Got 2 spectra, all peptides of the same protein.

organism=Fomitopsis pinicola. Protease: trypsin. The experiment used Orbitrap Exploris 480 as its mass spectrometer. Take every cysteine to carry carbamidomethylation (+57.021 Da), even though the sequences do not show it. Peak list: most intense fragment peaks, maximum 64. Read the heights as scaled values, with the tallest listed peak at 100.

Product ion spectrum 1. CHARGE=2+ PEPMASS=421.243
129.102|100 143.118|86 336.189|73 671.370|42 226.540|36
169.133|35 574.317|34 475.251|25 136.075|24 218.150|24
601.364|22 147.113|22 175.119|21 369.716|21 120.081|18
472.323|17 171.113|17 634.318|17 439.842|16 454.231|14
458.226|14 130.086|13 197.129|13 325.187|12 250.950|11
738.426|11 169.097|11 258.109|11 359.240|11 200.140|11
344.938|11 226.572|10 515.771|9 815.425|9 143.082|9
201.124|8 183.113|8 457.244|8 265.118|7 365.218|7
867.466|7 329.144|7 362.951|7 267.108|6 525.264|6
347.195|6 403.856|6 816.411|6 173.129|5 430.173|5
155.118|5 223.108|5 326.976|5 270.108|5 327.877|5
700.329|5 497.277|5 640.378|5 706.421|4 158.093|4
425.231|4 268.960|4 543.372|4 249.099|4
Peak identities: {"y1-H2O": 129.102, "y1-NH3": 130.086, "a2": 143.118, "y1": 147.113, "b2": 171.113, "y2-H2O": 200.140, "y2-NH3": 201.124, "y2": 218.150, "internal PVQ": 325.187, "internal QEA": 329.144, "y6²⁺": 336.189, "y3": 347.195, "internal PVQE": 454.231, "y4-H2O": 457.244, "y4-NH3": 458.226, "y4": 475.251, "internal PVQEA": 525.264, "y5": 574.317, "y6": 671.370}
Sequence: GLPVQEAK
Estimated confidence: 99%
Alternatives: nothing close
Probably mixed in: TKYEHELALR, charge 3, m/z 420.56; its peaks: y1 175.119, y3 359.240, y4 472.323, y5 601.364, y6 738.426, y7 867.466

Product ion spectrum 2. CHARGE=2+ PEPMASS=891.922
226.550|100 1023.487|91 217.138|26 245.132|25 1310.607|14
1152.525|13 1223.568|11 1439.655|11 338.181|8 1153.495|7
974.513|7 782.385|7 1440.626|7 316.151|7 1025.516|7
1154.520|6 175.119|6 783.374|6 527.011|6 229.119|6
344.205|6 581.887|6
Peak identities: {"y1": 175.119, "a2": 217.138, "internal VE": 229.119, "b2": 245.132, "internal VES": 316.151, "y2": 338.181, "b3": 344.205, "y6": 782.385, "y9": 1023.487, "y10": 1152.525, "y11": 1223.568, "y12": 1310.607, "y13": 1439.655}
Sequence: MIVESAEPGSPAFEYR
Estimated confidence: 99%
Alternatives: nothing close

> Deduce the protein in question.
leucine--tRNA ligase (FOMPIDRAFT_1054942, S8EYC5, Fomitopsis schrenkii).

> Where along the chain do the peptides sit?
GLPVQEAK (500-507), MIVESAEPGSPAFEYR (1066-1081).

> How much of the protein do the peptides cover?
Sequence coverage is 2% (24 of 1083 residues).